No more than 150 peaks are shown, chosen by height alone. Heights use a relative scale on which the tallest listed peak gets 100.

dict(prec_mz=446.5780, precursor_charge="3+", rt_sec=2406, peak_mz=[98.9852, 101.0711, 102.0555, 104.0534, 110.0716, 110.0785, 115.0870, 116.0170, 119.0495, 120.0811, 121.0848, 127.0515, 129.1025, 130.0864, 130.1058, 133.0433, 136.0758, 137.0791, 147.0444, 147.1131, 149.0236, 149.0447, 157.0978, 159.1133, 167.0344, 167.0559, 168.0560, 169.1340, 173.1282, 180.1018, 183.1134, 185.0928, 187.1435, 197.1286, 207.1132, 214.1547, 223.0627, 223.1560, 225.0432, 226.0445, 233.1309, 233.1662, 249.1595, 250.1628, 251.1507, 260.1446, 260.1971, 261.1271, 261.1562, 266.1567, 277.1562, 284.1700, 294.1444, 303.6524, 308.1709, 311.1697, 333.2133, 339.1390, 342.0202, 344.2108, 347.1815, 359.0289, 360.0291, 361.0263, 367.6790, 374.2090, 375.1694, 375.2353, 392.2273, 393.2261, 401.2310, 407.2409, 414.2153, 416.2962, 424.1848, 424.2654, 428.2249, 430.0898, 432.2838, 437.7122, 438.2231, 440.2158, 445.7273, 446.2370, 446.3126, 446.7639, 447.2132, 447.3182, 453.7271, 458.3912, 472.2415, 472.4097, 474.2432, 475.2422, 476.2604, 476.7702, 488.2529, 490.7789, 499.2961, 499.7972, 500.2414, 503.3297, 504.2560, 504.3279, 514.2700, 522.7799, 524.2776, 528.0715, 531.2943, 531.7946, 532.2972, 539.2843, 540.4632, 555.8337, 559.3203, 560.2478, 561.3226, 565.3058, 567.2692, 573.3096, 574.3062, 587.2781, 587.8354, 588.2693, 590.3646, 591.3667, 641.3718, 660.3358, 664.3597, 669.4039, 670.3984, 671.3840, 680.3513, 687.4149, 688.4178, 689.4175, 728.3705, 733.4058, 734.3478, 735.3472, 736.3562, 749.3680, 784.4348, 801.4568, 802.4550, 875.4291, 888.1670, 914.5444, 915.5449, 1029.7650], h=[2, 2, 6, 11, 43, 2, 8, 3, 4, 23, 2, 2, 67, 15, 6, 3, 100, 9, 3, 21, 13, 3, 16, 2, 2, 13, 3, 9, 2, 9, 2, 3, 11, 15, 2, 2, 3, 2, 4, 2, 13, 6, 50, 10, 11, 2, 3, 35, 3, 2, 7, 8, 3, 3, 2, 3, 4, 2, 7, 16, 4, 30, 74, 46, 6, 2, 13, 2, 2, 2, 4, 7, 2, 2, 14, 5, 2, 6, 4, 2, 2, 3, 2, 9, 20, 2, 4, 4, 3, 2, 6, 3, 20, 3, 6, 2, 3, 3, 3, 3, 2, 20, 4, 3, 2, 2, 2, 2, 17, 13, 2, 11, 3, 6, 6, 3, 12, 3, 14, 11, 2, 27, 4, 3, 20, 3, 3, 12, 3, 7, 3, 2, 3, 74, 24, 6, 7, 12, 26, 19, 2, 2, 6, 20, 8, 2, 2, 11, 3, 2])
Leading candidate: YIM[Oxidation]LNPSSRIK - 90%
PTMs: oxidation on M3; Formula: C59H100N16O17S; Calculated monoisotopic mass: 1336.7173 Da; Mass error: -3.8 ppm; Intensity explained: 43%; Protein: DNA topoisomerase 1 (TOP1, P11387); Position in protein: 426-436; Protein's organism: Homo sapiens
Labelled peaks: 104.0534 (immonium M), 129.1025 (y1-18), 130.0864 (y1-17), 130.1058 (y1-18 isotope), 136.0758 (immonium Y), 137.0791 (immonium Y isotope), 147.1131 (y1), 249.1595 (a2), 250.1628 (a2 isotope), 260.1971 (y2), 277.1562 (b2), 344.2108 (y6^2), 374.2090 (int IM[Oxidation]L), 375.1694 (int M[Oxidation]LN), 392.2273 (y7-18^2), 401.2310 (y7^2), 416.2962 (y3), 424.1848 (b3), 428.2249 (int PSSR), 488.2529 (int IM[Oxidation]LN), 499.2961 (y9-64^2), 499.7972 (y9-64^2 isotope), 503.3297 (y4), 522.7799 (y9-17^2), 531.2943 (y9^2), 531.7946 (y9^2 isotope), 532.2972 (y9^2 2nd isotope), 555.8337 (y10-64^2), 587.8354 (y10^2), 590.3646 (y5), 591.3667 (y5 isotope), 669.4039 (y6-18), 687.4149 (y6), 688.4178 (y6 isotope), 689.4175 (y6 2nd isotope), 784.4348 (y7-17), 801.4568 (y7), 802.4550 (y7 isotope), 914.5444 (y8), 915.5449 (y8 isotope)

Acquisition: This sample is of Homo sapiens origin. The sample: strain: U2OS; treatment: hydroxyurea; time: 2 h; extract: His10-SUMO-2 conjugate purification (denaturing). Cleavage enzyme: trypsin. Tandem mass spectra were obtained by HCD.